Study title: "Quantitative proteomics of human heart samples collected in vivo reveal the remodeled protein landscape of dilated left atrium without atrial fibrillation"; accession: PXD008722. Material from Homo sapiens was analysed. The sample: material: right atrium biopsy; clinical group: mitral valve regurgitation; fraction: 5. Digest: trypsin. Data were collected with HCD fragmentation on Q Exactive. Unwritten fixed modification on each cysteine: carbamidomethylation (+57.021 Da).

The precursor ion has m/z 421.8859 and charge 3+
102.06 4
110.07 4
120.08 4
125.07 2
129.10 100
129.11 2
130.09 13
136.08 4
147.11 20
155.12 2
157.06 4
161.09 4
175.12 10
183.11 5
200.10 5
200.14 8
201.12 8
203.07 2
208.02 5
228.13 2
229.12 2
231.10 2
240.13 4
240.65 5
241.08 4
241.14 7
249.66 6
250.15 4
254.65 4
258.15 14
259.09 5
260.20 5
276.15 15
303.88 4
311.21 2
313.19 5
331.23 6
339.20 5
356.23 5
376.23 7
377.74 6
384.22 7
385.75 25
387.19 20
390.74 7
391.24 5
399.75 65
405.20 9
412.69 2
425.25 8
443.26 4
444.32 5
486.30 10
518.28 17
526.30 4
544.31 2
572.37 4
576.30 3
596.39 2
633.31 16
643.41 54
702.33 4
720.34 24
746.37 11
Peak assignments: 147.11 y1 +K, 276.15 y2 +E, 405.20 y3 +E, 518.28 y4 +I, 633.31 y5 +D, 720.34 y6 +S, 356.23 b3 +KLN, 443.26 b4 +S, 544.31 b5 +T, 746.37 b7 +SD, 129.10 y1-H2O, 130.09 y1-NH3, 258.15 y2-H2O, 387.19 y3-H2O, 702.33 y6-H2O, 339.20 b3-NH3, 425.25 b4-H2O, 526.30 b5-H2O, 102.06 immonium E
Putative peptide: KLNSTSDIEEK [0.99]
Chemical formula: C52H90N14O22 | Monoisotopic mass: 1262.6354 Da | Precursor error: +0.4 ppm | Bonds covered: 8 of 10 | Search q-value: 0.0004 | Precursor neutral mass: 1262.636 Da | Stretches of unproven order: K1-N3